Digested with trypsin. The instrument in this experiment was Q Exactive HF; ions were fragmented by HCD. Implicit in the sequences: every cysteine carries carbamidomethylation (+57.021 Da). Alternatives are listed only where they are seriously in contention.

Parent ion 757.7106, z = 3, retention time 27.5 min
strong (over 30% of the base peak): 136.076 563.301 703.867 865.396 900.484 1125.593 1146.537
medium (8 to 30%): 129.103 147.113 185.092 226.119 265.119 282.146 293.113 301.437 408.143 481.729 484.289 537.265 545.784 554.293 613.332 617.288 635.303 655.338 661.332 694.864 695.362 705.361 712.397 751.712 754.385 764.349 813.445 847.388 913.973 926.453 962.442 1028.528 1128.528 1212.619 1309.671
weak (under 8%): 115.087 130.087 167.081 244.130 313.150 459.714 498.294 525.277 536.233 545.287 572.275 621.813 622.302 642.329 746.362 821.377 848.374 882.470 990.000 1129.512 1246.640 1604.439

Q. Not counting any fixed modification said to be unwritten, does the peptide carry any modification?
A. No.

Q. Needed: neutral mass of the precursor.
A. 2270.110 Da, which is the difference m/z − 1.00728 multiplied by 3.

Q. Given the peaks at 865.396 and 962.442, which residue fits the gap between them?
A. Gap 97.046: proline (P), residue mass 97.053.

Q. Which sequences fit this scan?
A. YEDKVETPPSPQSTVEHTVK
Confidence: 0.99

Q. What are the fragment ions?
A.
y(1): 147.113
y(4): 484.289
y(5): 613.332
y(6): 712.397
y(7): 813.445
y(8): 900.484
y(9): 1028.528
y(10): 1125.593
y(10)²⁺: 563.301
y(11): 1212.619
y(12): 1309.671
y(12)²⁺: 655.338
y(13)²⁺: 703.867
y(14)²⁺: 754.385
y(18)²⁺: 990.000
b(2): 293.113
b(3): 408.143
b(4): 536.233
b(5): 635.303
b(6): 764.349
b(7): 865.396
b(8): 962.442
b(8)²⁺: 481.729
b(10): 1146.537
b(11)²⁺: 622.302
y(1)-H2O: 129.103
y(1)-NH3: 130.087
y(6)-NH3: 695.362
y(8)-H2O: 882.470
y(10)-H2O²⁺: 554.293
y(13)-H2O²⁺: 694.864
b(5)-H2O: 617.288
b(7)-H2O: 847.388
b(7)-NH3: 848.374
b(10)-H2O: 1128.528
b(10)-NH3: 1129.512
b(15)-NH3²⁺: 821.377
a(2): 265.119
precursor-H2O³⁺: 751.712
internal PS-H2O: 167.081
internal PS: 185.092
internal PQ: 226.119
internal DK: 244.130
internal PPS: 282.146
internal SPQ: 313.150
Y immonium: 136.076

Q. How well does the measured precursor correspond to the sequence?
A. theoretical_mz=757.7095; error=+1.5 ppm.

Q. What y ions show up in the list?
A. y1, y4, y5, y6, y7, y8, y9, y10, y11, y12, y13, y14 and y18.

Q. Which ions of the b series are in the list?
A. b2, b3, b4, b5, b6, b7, b8, b10 and b11.